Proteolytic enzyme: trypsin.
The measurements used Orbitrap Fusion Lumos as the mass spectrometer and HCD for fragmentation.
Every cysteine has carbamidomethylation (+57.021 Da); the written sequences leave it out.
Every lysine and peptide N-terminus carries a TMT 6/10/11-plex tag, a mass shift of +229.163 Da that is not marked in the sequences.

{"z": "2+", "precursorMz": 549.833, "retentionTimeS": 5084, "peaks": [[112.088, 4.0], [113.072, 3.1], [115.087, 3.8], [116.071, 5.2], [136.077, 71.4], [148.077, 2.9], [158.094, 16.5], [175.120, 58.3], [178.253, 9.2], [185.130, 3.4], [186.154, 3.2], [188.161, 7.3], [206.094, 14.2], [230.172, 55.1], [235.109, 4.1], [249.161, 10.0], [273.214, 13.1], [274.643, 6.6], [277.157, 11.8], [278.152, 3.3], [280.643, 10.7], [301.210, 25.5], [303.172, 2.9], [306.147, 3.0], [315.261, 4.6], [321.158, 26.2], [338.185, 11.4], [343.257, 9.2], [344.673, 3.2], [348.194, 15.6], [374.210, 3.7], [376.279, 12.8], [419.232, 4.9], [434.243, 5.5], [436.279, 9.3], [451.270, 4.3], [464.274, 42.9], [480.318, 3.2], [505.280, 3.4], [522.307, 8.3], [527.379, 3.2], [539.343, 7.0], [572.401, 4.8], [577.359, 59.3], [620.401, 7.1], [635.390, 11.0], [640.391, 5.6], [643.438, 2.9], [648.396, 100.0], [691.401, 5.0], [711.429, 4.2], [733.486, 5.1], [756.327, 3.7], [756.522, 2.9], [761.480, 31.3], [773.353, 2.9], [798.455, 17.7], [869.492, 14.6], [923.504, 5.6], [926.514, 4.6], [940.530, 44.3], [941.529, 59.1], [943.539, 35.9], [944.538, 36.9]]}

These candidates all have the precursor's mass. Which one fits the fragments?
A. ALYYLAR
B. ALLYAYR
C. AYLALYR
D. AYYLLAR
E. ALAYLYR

AYLALYR, candidate C. In terms of matched b and y ions, the counts are 5 for A, 6 for B, 11 for C, 5 for D and 7 for E.

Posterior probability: 99%
Peak identities: 175.12: y1+ | 338.19: y2+ | 451.27: y3+ | 522.31: y4+ | 635.39: y5+ | 798.46: y6+ | 301.21: b1+ | 464.27: b2+ | 577.36: b3+ | 648.40: b4+ | 761.48: b5+ | 158.09: y1-NH3+ | 321.16: y2-NH3+ | 434.24: y3-NH3+ | 505.28: y4-NH3+ | 273.21: a1+ | 436.28: a2+ | 620.40: a4+ | 733.49: a5+ | 185.13: internal LA | 249.16: internal YL-CO | 277.16: internal YL | 348.19: internal YLA | 112.09: Imm-R-NH3 | 136.08: Imm-Y | 230.17: tag ion